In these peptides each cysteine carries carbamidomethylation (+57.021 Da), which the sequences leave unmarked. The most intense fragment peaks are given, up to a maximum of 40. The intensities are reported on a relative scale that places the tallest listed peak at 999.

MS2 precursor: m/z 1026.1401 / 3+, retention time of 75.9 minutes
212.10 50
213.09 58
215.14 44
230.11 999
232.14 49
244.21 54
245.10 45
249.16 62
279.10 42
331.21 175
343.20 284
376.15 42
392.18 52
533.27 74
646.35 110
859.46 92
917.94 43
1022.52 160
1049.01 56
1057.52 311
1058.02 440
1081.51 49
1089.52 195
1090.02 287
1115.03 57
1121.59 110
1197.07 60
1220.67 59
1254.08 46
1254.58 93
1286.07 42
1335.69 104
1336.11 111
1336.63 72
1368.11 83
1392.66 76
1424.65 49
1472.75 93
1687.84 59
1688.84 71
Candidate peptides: {"TQLYDYDPM[Oxidation]VM[Oxidation]SQHDVVYNVLSDVGR": "confident"}
Molecular formula: C133H202N34O46S2; Mass error: +1.0 ppm; Intensity explained: 84%; Cleavages seen: 16 of 25; Residues whose order the peaks leave open: T1-Q2, D5-D7, P8-V10, S12-Q13, N19-V20, S22-D23, G25-R26
Assigned peaks: 232.14 y2, 331.21 y3, 533.27 y5, 646.35 y6, 859.46 y8, 1022.52 y9, 1121.59 y10, 1220.67 y11, 1335.69 y12, 1472.75 y13, 1687.84 y15, 917.94 y16^2+, 1089.52 y19^2+, 1286.07 y22^2+, 230.11 b2, 343.20 b3, 1057.52 y19-CH4SO^2+, 1254.08 y22-CH4SO^2+, 212.10 b2-H2O, 213.09 b2-NH3, 245.10 PM[Oxidation] internal, 279.10 YD internal, 376.15 YDP internal, 392.18 LYD internal, 1058.02 y19-CH4SO^2+ M+1, 1090.02 y19^2+ M+1, 1254.58 y22-CH4SO^2+ M+1, 1688.84 y15 M+1

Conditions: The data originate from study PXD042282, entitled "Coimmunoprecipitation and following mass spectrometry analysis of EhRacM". Sample source (organism): Entamoeba histolytica HM-1:IMSS. Sample details: strain: HM-1:IMSS; material: trophozoites; genotype: HA-EhRacM overexpression; treatment: DSP crosslinking; medium: BIS medium; extract: anti-HA co-immunoprecipitation eluate. The protein sample was treated with trypsin for digestion. Instrument of acquisition: Orbitrap Fusion Lumos.